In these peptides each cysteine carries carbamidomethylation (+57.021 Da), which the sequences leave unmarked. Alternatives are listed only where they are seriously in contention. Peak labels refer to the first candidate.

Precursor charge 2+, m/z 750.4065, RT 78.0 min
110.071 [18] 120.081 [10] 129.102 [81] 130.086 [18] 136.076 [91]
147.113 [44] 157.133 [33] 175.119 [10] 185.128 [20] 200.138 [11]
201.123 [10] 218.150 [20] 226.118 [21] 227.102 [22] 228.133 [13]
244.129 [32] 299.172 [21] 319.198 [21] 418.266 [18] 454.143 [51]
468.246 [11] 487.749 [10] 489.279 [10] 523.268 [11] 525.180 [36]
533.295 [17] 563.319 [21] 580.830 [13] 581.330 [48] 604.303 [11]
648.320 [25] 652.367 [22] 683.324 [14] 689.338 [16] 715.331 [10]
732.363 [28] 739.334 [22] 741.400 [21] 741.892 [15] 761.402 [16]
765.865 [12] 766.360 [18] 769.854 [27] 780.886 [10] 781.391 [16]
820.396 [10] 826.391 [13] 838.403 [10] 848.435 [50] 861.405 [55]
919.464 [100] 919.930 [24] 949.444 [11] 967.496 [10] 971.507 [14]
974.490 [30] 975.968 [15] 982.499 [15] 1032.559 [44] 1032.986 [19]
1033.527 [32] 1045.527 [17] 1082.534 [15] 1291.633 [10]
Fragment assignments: y9 = 919.464, y1-H2O = 129.102, y8 = 848.435, b5 = 581.330, y10 = 1032.559, y1 = 147.113, y6 = 648.320, b6 = 652.367, b5-H2O = 563.319, prec-H2O++ = 741.400, y3 = 319.198, y2 = 218.150, y4 = 418.266, y1-NH3 = 130.086, y5 = 533.295, y7 = 761.402, b10 = 1082.534, prec-NH3++ = 741.892, y11++ = 580.830, y2-H2O = 200.138, b4 = 468.246, y2-NH3 = 201.123
Matches:
* (pyro)-QIDKLASLDDVTAK, probability 0.90
Mods: cyclisation to pyroglutamate on the N-terminus | Formula: C65H110N16O24 | Theoretical neutral mass: 1498.7879 Da | Explained intensity: 42% | Bonds covered: 11 of 13 | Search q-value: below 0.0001

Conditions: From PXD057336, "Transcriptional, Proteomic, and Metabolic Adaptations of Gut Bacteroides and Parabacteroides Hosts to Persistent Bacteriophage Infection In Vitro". The protease here was trypsin. MS/MS on Orbitrap Exploris 480, fragmentation by HCD.